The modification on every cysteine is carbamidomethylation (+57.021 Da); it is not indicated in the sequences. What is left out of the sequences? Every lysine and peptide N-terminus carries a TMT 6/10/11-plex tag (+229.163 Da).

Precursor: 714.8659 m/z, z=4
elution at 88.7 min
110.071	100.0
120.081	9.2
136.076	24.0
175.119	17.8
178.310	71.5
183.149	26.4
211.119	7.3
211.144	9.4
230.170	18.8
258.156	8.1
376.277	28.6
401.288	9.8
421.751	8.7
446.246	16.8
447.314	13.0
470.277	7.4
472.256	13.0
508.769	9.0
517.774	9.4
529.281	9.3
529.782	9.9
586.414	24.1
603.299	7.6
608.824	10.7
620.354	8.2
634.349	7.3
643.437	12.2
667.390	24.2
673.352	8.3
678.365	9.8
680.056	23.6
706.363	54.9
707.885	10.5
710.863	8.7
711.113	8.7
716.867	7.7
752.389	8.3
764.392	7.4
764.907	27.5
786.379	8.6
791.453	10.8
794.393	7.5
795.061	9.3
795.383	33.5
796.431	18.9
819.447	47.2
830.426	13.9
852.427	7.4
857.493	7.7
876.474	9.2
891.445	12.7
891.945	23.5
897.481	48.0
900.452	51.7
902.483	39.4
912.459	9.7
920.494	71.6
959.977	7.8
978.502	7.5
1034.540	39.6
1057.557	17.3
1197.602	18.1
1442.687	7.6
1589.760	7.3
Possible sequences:
1. ESPYLTHPIFNMYHTEHELLR [very high, 99%]
Modified residues: only the fixed ones
Calculated mass: 2855.4268 Da
Error: +2.7 ppm
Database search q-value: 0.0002
Neutral mass: 2855.434 Da
Stretches of unproven order: E1-S2, P3-Y4, P8-I9, H17-E18
Assignments: immonium H at 110.071, immonium F at 120.081, immonium Y at 136.076, y1 at 175.119, internal PI-CO at 183.149, internal PI at 211.144, whole tag at 230.170, y3 at 401.288, b2 at 446.246, internal PIFN at 472.256, y8-H2O 2+ at 508.769, y8 2+ at 517.774, b7 2+ at 529.281, b7 2+ iso1 at 529.782, internal PIFNM at 603.299, b9 2+ at 634.349, y5 at 667.390, a4 at 678.365, b4 at 706.363, b10 2+ at 707.885, b11 2+ at 764.907, y12-H2O 2+ at 786.379, a5 at 791.453, y12 2+ at 795.383, y6 at 796.431, b5 at 819.447, b12 2+ at 830.426, y14-H2O 2+ at 891.445, y14-NH3 2+ at 891.945, y7 at 897.481, y14 2+ at 900.452, b6-H2O at 902.483, b6 at 920.494, y15-H2O 2+ at 959.977, y8 at 1034.540, b7 at 1057.557, y9 at 1197.602, y11 at 1442.687, y12 at 1589.760

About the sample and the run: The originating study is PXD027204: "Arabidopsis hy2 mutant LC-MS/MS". The specimen is from Arabidopsis thaliana. The sample: strain: Col-4; material: seedlings; genotype: wild type; medium: half-strength Murashige and Skoog, 1% sucrose, agar; fraction: 5. Proteolytic enzyme: trypsin. Instrument = Orbitrap Fusion Lumos; fragmentation = HCD.